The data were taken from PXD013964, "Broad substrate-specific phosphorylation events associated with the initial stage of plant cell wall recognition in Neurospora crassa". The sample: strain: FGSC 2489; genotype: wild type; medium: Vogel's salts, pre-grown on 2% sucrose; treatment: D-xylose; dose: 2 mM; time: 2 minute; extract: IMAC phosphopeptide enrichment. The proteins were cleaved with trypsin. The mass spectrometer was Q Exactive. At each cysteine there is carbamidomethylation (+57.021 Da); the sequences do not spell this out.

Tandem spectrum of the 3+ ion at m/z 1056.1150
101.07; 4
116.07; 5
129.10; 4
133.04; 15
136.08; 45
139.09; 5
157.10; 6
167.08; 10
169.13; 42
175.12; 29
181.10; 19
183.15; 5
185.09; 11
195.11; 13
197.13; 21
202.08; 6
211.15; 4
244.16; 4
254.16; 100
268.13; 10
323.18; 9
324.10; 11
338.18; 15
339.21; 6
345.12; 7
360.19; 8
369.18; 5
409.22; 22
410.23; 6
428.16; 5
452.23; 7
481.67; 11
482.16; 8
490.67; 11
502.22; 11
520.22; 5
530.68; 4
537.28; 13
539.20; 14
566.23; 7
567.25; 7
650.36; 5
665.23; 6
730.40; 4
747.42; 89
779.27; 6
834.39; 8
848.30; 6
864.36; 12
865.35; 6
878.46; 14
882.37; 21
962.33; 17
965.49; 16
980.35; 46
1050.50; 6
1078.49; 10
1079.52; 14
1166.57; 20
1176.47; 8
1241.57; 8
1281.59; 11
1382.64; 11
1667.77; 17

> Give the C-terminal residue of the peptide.
Arginine (R)

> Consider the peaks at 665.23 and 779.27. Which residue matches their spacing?
The observed gap, 114.04, agrees with the residue mass of asparagine (N), 114.04.

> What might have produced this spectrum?
RPS(ph)EDNSNPVYCPSTTDSNSMPLQAYR
Assignment confidence: high

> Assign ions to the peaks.
b2+ (254.16), y6+ (747.42), b8+ (980.35), immonium Y (136.08), int PV-CO (169.13), y1+ (175.12), y3+ (409.22), b8-H3PO4+ (882.37), int PV (197.13), y10+ (1166.57), b8-H2O+ (962.33), y15+ (1667.77), y8+ (965.49), y2+ (338.18), immonium C(cam) (133.04), y9+ (1079.52), y7+ (878.46), b9++ (539.20), y4+ (537.28), b8-H2O++ (481.67), int PS (185.09), int YC (324.10), y12+ (1382.64), y11+ (1281.59), b8++ (490.67), int PSTTD (502.22), int PS-H2O (167.08), b10-H3PO4+ (1078.49), b3-H3PO4+ (323.18), y15++ (834.39), b11-H3PO4+ (1241.57), b8-NH3++ (482.16), b10+ (1176.47), int PVY (360.19), b5-H3PO4+ (567.25), int CPS (345.12), b4-H3PO4+ (452.23), int PS-CO (157.10), b7-H2O+ (848.30), b6+ (779.27), b5+ (665.23), int NS (202.08), y5+ (650.36), int PVYC (520.22), int PL-CO (183.15), y6-NH3+ (730.40), int PL (211.15), b9-NH3++ (530.68), immonium Q (101.07)

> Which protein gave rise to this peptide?
Uncharacterized protein (NCU01297, Q1K7W7), residues 150 to 176.